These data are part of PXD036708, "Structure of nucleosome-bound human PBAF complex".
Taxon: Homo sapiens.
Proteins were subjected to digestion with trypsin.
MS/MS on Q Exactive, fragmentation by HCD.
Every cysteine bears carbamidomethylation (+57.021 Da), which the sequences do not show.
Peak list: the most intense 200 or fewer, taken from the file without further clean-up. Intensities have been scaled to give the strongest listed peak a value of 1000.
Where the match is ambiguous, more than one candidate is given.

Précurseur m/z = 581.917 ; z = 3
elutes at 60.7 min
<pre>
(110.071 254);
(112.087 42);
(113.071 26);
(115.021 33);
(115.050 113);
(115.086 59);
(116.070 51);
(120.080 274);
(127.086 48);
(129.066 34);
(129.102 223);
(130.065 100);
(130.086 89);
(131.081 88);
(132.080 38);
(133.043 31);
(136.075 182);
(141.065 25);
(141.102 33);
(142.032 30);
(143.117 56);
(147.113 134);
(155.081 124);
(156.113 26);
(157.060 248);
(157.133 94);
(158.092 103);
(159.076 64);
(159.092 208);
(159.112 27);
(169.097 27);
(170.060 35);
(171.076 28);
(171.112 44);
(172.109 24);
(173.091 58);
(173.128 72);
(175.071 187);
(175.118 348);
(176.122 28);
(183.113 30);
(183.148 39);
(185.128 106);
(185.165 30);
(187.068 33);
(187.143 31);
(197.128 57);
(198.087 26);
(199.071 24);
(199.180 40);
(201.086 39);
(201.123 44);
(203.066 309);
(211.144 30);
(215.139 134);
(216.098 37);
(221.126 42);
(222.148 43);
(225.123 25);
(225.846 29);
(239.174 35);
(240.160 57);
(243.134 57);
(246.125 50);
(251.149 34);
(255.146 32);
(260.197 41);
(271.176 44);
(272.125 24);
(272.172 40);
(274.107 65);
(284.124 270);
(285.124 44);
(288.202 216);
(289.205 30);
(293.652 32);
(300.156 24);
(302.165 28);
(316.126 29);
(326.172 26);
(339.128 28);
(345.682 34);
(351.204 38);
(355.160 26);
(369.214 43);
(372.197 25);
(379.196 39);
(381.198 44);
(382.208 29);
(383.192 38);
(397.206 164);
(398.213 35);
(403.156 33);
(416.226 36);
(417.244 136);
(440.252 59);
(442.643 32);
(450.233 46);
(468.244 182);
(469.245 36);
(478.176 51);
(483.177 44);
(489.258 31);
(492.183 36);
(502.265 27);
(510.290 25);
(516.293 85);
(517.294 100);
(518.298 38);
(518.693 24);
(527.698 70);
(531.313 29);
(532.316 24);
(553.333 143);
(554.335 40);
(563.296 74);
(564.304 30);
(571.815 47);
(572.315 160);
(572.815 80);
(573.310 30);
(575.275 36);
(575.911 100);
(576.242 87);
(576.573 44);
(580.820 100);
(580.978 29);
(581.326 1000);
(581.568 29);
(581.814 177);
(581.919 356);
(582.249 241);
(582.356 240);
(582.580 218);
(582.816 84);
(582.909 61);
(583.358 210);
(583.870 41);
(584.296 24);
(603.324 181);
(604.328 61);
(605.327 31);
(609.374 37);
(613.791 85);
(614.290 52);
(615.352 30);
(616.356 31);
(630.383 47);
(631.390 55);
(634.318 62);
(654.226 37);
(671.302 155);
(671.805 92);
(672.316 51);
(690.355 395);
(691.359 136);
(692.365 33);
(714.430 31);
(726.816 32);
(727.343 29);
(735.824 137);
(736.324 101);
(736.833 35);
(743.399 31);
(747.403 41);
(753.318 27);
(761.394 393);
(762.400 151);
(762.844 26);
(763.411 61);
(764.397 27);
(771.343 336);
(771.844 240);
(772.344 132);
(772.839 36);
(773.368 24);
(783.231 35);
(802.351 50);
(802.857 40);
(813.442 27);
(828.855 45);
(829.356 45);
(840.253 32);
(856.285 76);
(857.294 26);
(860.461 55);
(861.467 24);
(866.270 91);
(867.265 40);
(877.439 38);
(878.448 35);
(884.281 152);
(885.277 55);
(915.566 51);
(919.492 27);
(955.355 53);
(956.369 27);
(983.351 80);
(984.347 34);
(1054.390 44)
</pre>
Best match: SDAEDGEGTVASWELR with a sodium ion in place of a proton (+21.982 Da); the site is not settled
How sure: 0.90
Observed mass: 1742.729 Da
What each peak is:
mz,ion
112.087,imm(R-17)
131.081,int(GT-28)
141.065,int(GT-18)
143.117,int(VA-28)
158.092,y_1-17
159.076,int(GT)
159.092,imm(W)
171.112,int(VA)
173.091,int(AE-28)
173.128,int(TV-28)
175.071,a_2
175.118,y_1
176.122,y_1 M+1
183.113,int(TV-18)
201.086,int(AE)
201.123,int(TV)
203.066,b_2
215.139,int(EL-28)
225.123,int(EL-18)
243.134,int(EL)
271.176,y_2-17
288.202,y_2
289.205,y_2 M+1
293.652,y_4-17^2
302.165,y_4^2
316.126,int(WE)
345.682,y_5^2
372.197,y_6-18^2
381.198,y_6^2
417.244,y_3
575.911,precursor-18^3
576.242,precursor-18^3 M+1
576.573,precursor-18^3 M+2
581.919,precursor^3
582.249,precursor^3 M+1
582.580,precursor^3 M+2
582.909,precursor^3 M+3
603.324,y_4
604.328,y_4 M+1
605.327,y_4 M+2
613.791,y_11^2
614.290,y_11^2 M+1
671.302,y_12^2
671.805,y_12^2 M+1
690.355,y_5
691.359,y_5 M+1
692.365,y_5 M+2
726.816,y_13-18^2
735.824,y_13^2
736.324,y_13^2 M+1
761.394,y_6
762.400,y_6 M+1
763.411,y_6 M+2
771.343,y_14^2
771.844,y_14^2 M+1
772.344,y_14^2 M+2
783.231,b_8
828.855,y_15^2
829.356,y_15^2 M+1
856.285,a_9
857.294,a_9 M+1
860.461,y_7
861.467,y_7 M+1
866.270,b_9-18
884.281,b_9
885.277,b_9 M+1
955.355,a_10
983.351,b_10
984.347,b_10 M+1
1054.390,b_11